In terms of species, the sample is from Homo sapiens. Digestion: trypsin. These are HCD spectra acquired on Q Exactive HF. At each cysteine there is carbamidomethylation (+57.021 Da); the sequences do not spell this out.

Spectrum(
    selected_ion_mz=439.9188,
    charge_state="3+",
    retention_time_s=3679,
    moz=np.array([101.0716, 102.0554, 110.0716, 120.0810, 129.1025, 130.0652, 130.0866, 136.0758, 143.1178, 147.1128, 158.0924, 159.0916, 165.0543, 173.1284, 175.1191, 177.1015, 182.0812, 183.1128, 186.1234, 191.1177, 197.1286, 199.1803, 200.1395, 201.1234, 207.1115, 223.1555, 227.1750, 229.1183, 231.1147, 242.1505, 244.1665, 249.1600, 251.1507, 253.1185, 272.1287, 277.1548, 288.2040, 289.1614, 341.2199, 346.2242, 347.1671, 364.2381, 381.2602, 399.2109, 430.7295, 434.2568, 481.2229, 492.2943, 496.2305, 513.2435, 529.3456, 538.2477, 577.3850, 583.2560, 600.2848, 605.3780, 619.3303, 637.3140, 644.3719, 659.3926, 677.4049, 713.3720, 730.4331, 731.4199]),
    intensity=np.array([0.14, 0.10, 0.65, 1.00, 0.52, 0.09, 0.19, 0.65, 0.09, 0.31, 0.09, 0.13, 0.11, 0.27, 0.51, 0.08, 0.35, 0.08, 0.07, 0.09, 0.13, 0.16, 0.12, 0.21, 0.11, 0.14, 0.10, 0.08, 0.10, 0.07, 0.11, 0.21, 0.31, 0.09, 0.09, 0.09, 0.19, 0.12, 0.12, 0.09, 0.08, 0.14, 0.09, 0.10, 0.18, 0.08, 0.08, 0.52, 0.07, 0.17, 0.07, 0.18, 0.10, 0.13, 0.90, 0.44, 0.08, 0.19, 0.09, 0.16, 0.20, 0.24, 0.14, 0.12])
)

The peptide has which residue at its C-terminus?
Arginine, written R.

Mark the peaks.
175.1191: y1 +R, 399.2109: y3 +SH, 600.2848: y5 +SN, 713.3720: y6 +L, 251.1507: b2 +HL, 364.2381: b3 +L, 492.2943: b4 +Q, 605.3780: b5 +L, 158.0924: y1-NH3, 496.2305: y4-NH3, 583.2560: y5-NH3, 346.2242: b3-H2O, 223.1555: a2, 577.3850: a5, 101.0716: immonium Q, 110.0716: immonium H

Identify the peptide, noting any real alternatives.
{"HLLQLLSNSHR": 0.99}

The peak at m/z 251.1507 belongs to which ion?
The peak at m/z 251.1507 is b2: the first 2 residues (HL), charge 1+.

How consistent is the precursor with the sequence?
The theoretical value, m/z 439.9177, yields a relative error of +2.5 ppm.

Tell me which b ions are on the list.
b2, b3, b4 and b5.

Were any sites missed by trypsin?
There are none.